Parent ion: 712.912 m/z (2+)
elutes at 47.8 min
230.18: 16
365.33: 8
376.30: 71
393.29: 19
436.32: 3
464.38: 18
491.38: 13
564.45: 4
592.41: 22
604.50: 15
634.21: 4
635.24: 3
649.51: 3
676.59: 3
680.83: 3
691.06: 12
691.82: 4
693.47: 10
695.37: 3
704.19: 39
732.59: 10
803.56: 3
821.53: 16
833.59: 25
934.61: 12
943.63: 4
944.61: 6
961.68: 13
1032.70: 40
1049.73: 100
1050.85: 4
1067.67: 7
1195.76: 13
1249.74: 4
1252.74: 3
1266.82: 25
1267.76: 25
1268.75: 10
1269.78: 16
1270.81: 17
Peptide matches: {"(tmt)-YAQTQLDK(tmt)": 0.99}
Formula: C58[13C]8H107N13[15N]2O19
Monoisotopic mass: 1423.8077 Da
Protein match: Beclin-1 (BECN1, Q14457)
Protein positions: 256-263
Taxon: Homo sapiens
Neutral mass: 1423.809 Da
Order taken from the database: none
Peak assignments: 365.33 -> a1 | 376.30 -> y1 | 393.29 -> b1 | 436.32 -> a2 | 464.38 -> b2 | 491.38 -> y2 | 564.45 -> a3 | 592.41 -> b3 | 604.50 -> y3 | 676.59 -> b4-NH3 | 693.47 -> b4 | 704.19 -> parent-H2O^2+ | 732.59 -> y4 | 803.56 -> b5-H2O | 821.53 -> b5 | 833.59 -> y5 | 934.61 -> b6 | 943.63 -> y6-H2O | 944.61 -> y6-NH3 | 961.68 -> y6 | 1032.70 -> y7 | 1049.73 -> b7 | 1050.85 -> b7 13C

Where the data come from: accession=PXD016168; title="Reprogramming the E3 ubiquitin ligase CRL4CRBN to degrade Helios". The sample comes from Homo sapiens. Experimental condition: run type: fraction series; strain: Jurkat; material: cells; health: T-cell acute lymphoblastic leukemia cell line; time: 4 hours; tmt channels: vehicle (DMSO) x3, ALV1 1 µM, ALV2 1 µM; fraction: 20. Enzyme: trypsin. Mass spectrometer: Orbitrap Fusion Lumos. Fragmentation method: CID. The fragment scans are low resolution (about ±0.5 m/z).